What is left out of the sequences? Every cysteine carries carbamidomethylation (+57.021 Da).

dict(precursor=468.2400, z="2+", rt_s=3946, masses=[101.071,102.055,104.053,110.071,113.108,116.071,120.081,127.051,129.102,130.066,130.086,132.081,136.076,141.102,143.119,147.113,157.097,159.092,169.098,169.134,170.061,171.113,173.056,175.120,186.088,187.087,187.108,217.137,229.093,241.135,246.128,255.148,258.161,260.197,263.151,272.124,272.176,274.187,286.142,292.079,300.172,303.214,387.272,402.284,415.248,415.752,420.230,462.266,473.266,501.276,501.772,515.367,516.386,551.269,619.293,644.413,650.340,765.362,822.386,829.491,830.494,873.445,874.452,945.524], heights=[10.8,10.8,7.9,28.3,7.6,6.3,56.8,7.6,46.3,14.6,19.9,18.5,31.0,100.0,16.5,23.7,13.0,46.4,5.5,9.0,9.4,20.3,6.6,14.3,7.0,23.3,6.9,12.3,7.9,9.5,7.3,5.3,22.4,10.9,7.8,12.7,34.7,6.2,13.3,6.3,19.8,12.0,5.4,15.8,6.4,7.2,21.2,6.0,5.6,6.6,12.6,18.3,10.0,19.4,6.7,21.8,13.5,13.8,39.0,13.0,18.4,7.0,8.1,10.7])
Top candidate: LGDVMCLK - confident
PTMs: only the fixed ones
Calculated monoisotopic mass: 934.4616 Da
Mass error: +4.1 ppm
Share of listed intensity explained: 27%
Protein: Guanine nucleotide-binding protein subunit beta-like protein 1 (101741482, A0A8R1WGK0)
Position in protein: 150-157
Protein's organism: Bombyx mori
Order taken from the database: none
Marked peaks:
147.113: y1
260.197: y2
420.230: y3
551.269: y4
650.340: y5
765.362: y6
822.386: y7
171.113: b2
286.142: b3
129.102: y1-H2O
130.086: y1-NH3
143.119: a2
272.124: GDV internal
104.053: imm M

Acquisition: Sample: Bombyx mori. Experimental condition: material: whole animal; time: egg, freshly laid (white); stage: egg. The protease used was trypsin. Instrument: Orbitrap Exploris 480, HCD.